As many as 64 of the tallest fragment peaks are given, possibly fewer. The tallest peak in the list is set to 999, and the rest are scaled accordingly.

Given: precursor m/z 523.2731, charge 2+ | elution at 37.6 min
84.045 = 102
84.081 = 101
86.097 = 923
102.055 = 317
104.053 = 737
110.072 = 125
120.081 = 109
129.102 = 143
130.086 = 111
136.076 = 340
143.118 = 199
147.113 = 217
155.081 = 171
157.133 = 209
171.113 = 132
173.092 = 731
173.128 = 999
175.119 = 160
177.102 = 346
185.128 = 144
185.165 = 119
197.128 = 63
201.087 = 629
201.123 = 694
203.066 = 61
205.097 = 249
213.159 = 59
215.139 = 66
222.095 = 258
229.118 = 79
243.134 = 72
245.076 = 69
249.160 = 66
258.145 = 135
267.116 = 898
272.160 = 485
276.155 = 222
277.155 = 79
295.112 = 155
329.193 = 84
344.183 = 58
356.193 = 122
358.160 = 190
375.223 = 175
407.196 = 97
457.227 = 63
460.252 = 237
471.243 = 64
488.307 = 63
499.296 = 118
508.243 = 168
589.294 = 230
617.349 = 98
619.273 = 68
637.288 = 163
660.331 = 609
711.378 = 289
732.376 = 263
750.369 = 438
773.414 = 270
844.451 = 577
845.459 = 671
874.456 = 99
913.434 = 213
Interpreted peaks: 147.11 = y1 +K; 276.16 = y2 +E; 375.22 = y3 +V; 488.31 = y4 +I; 617.35 = y5 +E; 732.38 = y6 +D; 845.46 = y7 +L; 201.09 = b2 +AE; 129.10 = y1-H2O; 130.09 = y1-NH3; 258.15 = y2-H2O; 173.09 = a2; 358.16 = internal ELD; 457.23 = internal DEIV; 471.24 = internal LDEI; 84.05 = Imm-E-H2O; 84.08 = Imm-K-NH3; 86.10 = Imm-L/I; 102.06 = Imm-E
Best match: AELDEIVEK
Probability correct: 99%
Competing matches: none
Molecular formula: C45H76N10O18
Intensity explained: 32%
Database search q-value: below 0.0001
Protein: Phosphate ABC transporter ATP-binding protein, PhoT family (Pden_4327, A1BA47)
Order not fixed by the main ion series: A1-E2
Another precursor seems to contribute: SLALAEGVER/2 at m/z 522.79, with 175.12 = y1; 201.12 = b2; 272.16 = b3; 460.25 = y4; 589.29 = y5; 660.33 = y6; 773.41 = y7; 844.45 = y8

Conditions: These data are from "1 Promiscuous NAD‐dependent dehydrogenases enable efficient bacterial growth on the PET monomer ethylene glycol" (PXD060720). Sample source (organism): Paracoccus denitrificans SD1. Conditions of this sample: material: cells. Digestion protease: trypsin. Fragmentation by HCD; spectra measured on Orbitrap Exploris 480.